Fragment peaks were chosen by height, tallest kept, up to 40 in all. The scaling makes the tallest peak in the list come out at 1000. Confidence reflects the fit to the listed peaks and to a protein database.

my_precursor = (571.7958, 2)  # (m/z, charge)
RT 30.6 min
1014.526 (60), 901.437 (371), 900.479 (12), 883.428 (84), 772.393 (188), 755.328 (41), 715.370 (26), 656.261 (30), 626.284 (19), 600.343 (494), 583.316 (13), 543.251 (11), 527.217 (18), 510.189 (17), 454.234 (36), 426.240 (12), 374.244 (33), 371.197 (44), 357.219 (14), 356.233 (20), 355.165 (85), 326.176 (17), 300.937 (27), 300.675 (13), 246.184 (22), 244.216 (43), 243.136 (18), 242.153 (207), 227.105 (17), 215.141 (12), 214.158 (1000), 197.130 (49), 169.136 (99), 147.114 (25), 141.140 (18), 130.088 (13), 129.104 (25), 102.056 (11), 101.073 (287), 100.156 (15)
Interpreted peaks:
* 147.114 = y1 +K
* 772.393 = y6
* 901.437 = y7 +E
* 1014.526 = y8 +L
* 242.153 = b2 +QL
* 371.197 = b3 +E
* 129.104 = y1-H2O
* 130.088 = y1-NH3
* 883.428 = y7-H2O
* 101.073 = a1
* 214.158 = a2
* 215.141 = internal LE-CO
* 243.136 = internal LE
* 102.056 = immonium E
First choice: QLEQEDRPK [70%]; else none of these [30%]
Neutral mass: 1141.577 Da

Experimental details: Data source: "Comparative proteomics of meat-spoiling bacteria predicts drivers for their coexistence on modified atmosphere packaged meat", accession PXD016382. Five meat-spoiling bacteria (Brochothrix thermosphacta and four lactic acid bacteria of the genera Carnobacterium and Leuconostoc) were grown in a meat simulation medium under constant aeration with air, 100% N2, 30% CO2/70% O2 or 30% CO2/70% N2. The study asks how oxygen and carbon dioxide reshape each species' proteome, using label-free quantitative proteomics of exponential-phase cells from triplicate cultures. The sample: material: bacterial cells; medium: meat simulation medium; time: exponential growth phase. The protease here was trypsin. The instrument in this experiment was Q Exactive HF-X; ions were fragmented by HCD.